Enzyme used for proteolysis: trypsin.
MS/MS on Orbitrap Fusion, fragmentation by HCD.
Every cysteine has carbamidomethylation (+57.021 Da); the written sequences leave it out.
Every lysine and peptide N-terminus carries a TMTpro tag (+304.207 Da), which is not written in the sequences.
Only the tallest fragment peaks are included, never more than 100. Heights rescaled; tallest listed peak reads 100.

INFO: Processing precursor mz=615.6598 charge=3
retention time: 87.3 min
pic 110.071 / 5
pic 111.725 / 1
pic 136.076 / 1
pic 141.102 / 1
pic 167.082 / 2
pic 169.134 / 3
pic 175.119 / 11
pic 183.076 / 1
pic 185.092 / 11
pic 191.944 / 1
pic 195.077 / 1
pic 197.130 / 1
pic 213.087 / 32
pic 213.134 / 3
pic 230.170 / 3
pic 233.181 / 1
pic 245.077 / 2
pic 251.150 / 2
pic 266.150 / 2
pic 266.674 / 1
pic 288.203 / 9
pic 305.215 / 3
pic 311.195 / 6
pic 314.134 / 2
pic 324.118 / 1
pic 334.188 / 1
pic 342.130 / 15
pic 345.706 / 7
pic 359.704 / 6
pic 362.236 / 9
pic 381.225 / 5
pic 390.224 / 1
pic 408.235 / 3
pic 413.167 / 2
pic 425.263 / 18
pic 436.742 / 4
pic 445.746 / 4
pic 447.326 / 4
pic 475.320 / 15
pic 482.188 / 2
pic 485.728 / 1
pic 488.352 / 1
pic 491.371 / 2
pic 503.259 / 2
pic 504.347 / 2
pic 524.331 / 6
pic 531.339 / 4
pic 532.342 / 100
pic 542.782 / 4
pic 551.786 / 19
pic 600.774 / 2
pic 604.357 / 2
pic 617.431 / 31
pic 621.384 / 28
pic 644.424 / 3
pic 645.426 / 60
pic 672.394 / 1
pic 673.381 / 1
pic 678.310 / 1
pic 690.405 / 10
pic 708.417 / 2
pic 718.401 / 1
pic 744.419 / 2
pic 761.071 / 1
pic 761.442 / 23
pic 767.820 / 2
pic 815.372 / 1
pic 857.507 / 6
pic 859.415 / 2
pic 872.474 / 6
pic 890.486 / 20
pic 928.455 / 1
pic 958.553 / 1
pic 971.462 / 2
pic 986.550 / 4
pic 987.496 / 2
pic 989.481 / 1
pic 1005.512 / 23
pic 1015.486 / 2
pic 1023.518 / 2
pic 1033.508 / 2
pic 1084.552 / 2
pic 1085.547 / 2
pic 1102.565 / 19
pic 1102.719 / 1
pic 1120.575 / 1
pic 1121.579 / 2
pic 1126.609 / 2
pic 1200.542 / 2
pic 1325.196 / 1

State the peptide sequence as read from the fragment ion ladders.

Given a precursor m/z of 615.6598 and a charge of 3+, the neutral mass equals 1843.958 Da.

Beginning at water plus a proton (19.018), read the y ions from the C-terminus:
y1 175.119: +156.101 = R
y2 288.203: +113.084 = L/I
y3 425.263: +137.060 = H
y4 524.331: +99.068 = V
y5 621.384: +97.053 = P
y 859.415: +238.031 = a gap, not read here
y 1200.542: +341.127 = a gap, not read here
Difference between MH+ and the last y ion: 644.42 = a gap, not read here

b ladder, read from the N-terminal end, beginning with a proton (1.007):
b1 362.236: +361.229 = G with the terminal +304.21
b2 475.320: +113.084 = L/I
b3 532.342: +57.022 = G
b4 645.426: +113.084 = L/I
b6 857.507: +212.081 = a gap, perhaps D + P
b7 986.550: +129.043 = E

Reading, N- to C-terminus: GLGL[212.081 Da]E[238.031 Da]PVHLR (unresolved stretches are given as masses). Read L as L or I.

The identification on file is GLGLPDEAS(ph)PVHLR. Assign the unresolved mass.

Gap 212.081 -> PD (212.080)
Gap 238.031 -> AS(ph) (238.035)
Total: 1843.952 Da calculated, 1843.958 Da from the precursor.

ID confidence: very high, 99%
Peak labels: y1 = 175.119 | y2 = 288.203 | y3 = 425.263 | y3 2+ = 213.134 | y4 = 524.331 | y5 = 621.384 | y5 2+ = 311.195 | y7 = 859.415 | y10 = 1200.542 | y10 2+ = 600.774 | b1 = 362.236 | b2 = 475.320 | b3 = 532.342 | b4 = 645.426 | b6 = 857.507 | b7 = 986.550 | y3-NH3 = 408.235 | y5-NH3 = 604.357 | y6-H3PO4 = 690.405 | y6-H3PO4 2+ = 345.706 | y7-H3PO4 = 761.442 | y7-H3PO4 2+ = 381.225 | y8-H3PO4 = 890.486 | y8-H3PO4 2+ = 445.746 | y8-H2O 2+ = 485.728 | y9-H3PO4 = 1005.512 | y9-H3PO4 2+ = 503.259 | y10-H3PO4 = 1102.565 | y10-H3PO4 2+ = 551.786 | b9-H3PO4 = 1126.609 | a2 = 447.326 | a3 = 504.347 | a4 = 617.431 | a7 = 958.553 | internal PV-CO = 169.134 | internal PD-CO = 185.092 | internal PV = 197.130 | internal PD = 213.087 | internal DE = 245.077 | internal HL = 251.150 | internal PDE-H2O = 324.118 | internal PVH = 334.188 | internal PDE = 342.130 | internal PDEA = 413.167 | imm. H = 110.071 | cleaved tag = 305.215